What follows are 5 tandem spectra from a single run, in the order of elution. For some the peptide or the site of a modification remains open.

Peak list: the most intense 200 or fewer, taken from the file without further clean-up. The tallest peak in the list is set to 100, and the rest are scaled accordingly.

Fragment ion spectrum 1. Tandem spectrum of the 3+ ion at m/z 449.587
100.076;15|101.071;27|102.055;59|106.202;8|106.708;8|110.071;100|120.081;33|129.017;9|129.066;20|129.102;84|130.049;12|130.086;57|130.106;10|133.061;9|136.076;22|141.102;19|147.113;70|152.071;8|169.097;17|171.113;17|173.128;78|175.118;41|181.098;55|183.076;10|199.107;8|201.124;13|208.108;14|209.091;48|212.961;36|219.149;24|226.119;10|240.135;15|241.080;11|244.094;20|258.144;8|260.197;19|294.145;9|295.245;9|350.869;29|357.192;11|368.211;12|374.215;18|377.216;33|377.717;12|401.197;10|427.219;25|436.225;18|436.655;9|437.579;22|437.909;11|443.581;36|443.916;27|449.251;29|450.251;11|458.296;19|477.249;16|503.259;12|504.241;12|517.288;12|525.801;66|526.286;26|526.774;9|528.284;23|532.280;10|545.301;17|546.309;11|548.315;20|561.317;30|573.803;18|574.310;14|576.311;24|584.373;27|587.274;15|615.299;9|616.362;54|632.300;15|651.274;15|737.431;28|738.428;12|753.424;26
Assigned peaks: 147.113 = y(1), 260.197 = y(2), 458.296 = y(4), 616.362 = y(6), 753.424 = y(7), 377.216 = y(7)++, 525.801 = y(10)++, 350.869 = y(10)+++, 561.317 = y(11)++, 226.119 = b(2), 129.102 = y(1)-H2O, 130.086 = y(1)-NH3, 368.211 = y(7)-H2O++, 517.288 = y(10)-NH3++, 208.108 = b(2)-H2O, 209.091 = b(2)-NH3, 477.249 = b(5)-H2O, 576.311 = b(6)-H2O, 357.192 = b(7)-H2O++, 401.197 = b(8)-NH3++, 436.225 = b(9)-H2O++, 101.071 = a(1), 443.581 = precursor-H2O+++, 141.102 = internal PA-CO, 169.097 = internal PA, 171.113 = internal PT-CO, 173.128 = internal TV-CO, 181.098 = internal PT-H2O, 199.107 = internal PT, 201.124 = internal TV, 110.071 = immonium H, 130.106 = y(1)-H2O 13C, 377.717 = y(7)++ 13C, 443.916 = precursor-H2O+++ 13C
Match: QPAPTVHSAPTIK
Chance of being right: 0.99
Next best: none found
Elemental formula: C60H99N17O18
Monoisotopic mass: 1345.7354 Da
Matched intensity: 57%

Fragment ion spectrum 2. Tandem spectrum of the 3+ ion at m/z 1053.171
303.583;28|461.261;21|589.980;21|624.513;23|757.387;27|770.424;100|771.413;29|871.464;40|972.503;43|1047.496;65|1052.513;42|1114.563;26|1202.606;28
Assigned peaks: 770.424 = y(8), 871.464 = y(9), 972.503 = y(10), 1114.563 = y(12), 757.387 = y(16)++, 1047.496 = precursor-NH3+++
Match: QVM[+15.9949]GPLGTGFHGNTGSSPQSSAATTPGSPSLGR
Chance of being right: 0.60
Next best: something unlisted 0.40

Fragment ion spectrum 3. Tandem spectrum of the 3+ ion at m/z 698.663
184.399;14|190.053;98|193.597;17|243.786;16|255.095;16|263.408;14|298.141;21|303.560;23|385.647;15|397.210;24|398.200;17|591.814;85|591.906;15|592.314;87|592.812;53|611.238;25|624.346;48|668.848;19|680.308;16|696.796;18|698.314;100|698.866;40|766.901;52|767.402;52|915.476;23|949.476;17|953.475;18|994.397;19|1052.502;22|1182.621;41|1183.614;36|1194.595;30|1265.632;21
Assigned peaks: 624.346 = y(6), 915.476 = y(8), 1194.595 = y(11), 1265.632 = y(12), 668.848 = y(13)++, 766.901 = y(15)++, 190.053 = b(1), 255.095 = b(2)-CH4SO, 767.402 = y(15)++ 13C
Match: [+42.0106]-M[+15.9949]EGDAPVAAAAHYQPASPPR
Chance of being right: 0.90
Next best: none found
Elemental formula: C90H136N26O30S
Monoisotopic mass: 2092.9636 Da
Matched intensity: 32%

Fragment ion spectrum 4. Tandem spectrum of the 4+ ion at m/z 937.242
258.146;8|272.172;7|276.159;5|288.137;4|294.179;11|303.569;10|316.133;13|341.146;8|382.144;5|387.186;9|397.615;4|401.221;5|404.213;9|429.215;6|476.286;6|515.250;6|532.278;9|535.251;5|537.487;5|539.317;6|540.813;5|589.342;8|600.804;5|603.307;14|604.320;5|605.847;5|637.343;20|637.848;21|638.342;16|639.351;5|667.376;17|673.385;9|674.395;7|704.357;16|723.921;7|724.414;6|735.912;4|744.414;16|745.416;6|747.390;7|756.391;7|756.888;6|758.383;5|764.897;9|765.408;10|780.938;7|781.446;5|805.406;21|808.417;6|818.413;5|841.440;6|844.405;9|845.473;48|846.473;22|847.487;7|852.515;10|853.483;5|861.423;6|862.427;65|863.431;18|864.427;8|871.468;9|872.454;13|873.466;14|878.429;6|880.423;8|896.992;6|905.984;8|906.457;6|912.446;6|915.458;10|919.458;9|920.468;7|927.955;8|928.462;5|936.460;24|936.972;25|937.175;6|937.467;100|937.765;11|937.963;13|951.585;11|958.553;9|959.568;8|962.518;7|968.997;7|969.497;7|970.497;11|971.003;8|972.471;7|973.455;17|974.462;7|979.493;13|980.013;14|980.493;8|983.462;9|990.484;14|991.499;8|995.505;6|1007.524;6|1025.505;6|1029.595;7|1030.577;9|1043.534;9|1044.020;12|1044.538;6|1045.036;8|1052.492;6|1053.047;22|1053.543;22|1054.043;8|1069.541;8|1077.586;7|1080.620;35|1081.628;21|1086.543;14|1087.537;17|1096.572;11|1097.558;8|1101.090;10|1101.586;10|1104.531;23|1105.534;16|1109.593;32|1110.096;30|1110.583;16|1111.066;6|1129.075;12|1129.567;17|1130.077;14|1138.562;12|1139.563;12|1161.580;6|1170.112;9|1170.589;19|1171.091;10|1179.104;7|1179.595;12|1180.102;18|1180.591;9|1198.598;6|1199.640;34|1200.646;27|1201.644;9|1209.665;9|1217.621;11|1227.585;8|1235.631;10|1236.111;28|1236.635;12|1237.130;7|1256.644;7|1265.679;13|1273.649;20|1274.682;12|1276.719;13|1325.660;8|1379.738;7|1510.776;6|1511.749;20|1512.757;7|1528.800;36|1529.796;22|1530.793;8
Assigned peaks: 276.159 = y(2), 404.213 = y(3), 532.278 = y(4), 603.307 = y(5), 704.357 = y(6), 805.406 = y(7), 862.427 = y(8), 990.484 = y(9), 1104.531 = y(10), 1217.621 = y(11), 1528.800 = y(14), 764.897 = y(14)++, 1235.631 = y(22)++, 852.515 = b(7), 951.585 = b(8), 476.286 = b(8)++, 1080.620 = b(9), 540.813 = b(9)++, 589.342 = b(10)++, 1276.719 = b(11), 667.376 = b(12)++, 723.921 = b(13)++, 780.938 = b(14)++, 905.984 = b(16)++, 1053.047 = b(18)++, 1109.593 = b(19)++, 258.146 = y(2)-H2O, 387.186 = y(3)-NH3, 515.250 = y(4)-NH3, 844.405 = y(8)-H2O, 972.471 = y(9)-H2O, 973.455 = y(9)-NH3, 600.804 = y(11)-NH3++, 1510.776 = y(14)-H2O, 1511.749 = y(14)-NH3, 756.391 = y(14)-NH3++, 1198.598 = y(21)-NH3++, 853.483 = b(15)-H2O++, 896.992 = b(16)-H2O++, 970.497 = b(17)-H2O++, 1101.090 = b(19)-NH3++, 1199.640 = b(21)-H2O++, 382.144 = internal SM[+15.9949]F, 539.317 = internal PTLLN, 756.888 = y(14)-NH3++ 13C, 781.446 = b(14)++ 13C, 863.431 = y(8) 13C, 864.427 = y(8) 13C2, 971.003 = b(17)-H2O++ 13C, 974.462 = y(9)-NH3 13C, 1053.543 = b(18)++ 13C, 1054.043 = b(18)++ 13C2, 1081.628 = b(9) 13C, 1101.586 = b(19)-NH3++ 13C, 1105.534 = y(10) 13C, 1110.096 = b(19)++ 13C, 1512.757 = y(14)-NH3 13C, 1529.796 = y(14) 13C, 1530.793 = y(14) 13C2
Match: KLHLVNFVEPVGLNYSM[+15.9949]FIPTLLNQGTTAQQEK
Chance of being right: 0.99
Next best: none found
Elemental formula: C170H269N43O50S
Monoisotopic mass: 3744.9549 Da
Matched intensity: 40%
Probable second peptide in the scan: LGSELKLEDTLWTGLTDTHVQM[+15.9949]PMAITAENLAVK, 4+, precursor 936.23. Ions: 673.385 = y(6), 845.473 = y(8), 958.553 = y(9), 1029.595 = y(10)

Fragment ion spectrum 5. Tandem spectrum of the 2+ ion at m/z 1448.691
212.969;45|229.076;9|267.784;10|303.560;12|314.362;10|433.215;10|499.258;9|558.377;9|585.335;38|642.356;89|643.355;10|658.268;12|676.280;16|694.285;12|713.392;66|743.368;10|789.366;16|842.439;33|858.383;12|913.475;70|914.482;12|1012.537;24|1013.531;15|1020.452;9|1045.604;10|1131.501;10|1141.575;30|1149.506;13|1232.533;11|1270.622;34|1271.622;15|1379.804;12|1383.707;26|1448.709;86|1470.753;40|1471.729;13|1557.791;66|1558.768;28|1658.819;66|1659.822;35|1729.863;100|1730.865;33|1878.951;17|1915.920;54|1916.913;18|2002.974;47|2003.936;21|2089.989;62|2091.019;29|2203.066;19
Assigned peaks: 585.335 = y(5), 642.356 = y(6), 713.392 = y(7), 842.439 = y(8), 913.475 = y(9), 1012.537 = y(10), 1141.575 = y(11), 1270.622 = y(12), 1383.707 = y(13), 1470.753 = y(14), 1557.791 = y(15), 1658.819 = y(16), 1729.863 = y(17), 1915.920 = y(18), 2002.974 = y(19), 2089.989 = y(20), 2203.066 = y(21), 694.285 = b(7), 676.280 = b(7)-H2O, 789.366 = b(8)-H2O, 1149.506 = b(11)-H2O, 643.355 = y(6) 13C, 914.482 = y(9) 13C, 1271.622 = y(12) 13C, 1659.822 = y(16) 13C, 1730.865 = y(17) 13C, 1916.913 = y(18) 13C
Match: SLGTGM[+15.9949]MLSSWATSSIEEVAEAGPEAIR
Chance of being right: 0.50
Next best: SLGTGMM[+15.9949]LSSWATSSIEEVAEAGPEAIR 0.45

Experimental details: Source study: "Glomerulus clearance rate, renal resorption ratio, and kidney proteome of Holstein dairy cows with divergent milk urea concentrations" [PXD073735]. This sample is of Bos taurus origin. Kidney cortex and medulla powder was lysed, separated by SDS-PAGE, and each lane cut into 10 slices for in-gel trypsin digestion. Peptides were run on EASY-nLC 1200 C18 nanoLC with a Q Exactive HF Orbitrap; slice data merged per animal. Experimental condition: strain: German Holstein; material: kidney cortex and medulla; medium: total mixed ration, 15% crude protein. Protease for the digest: trypsin. The mass spectrometer used for acquisition was Q Exactive HF.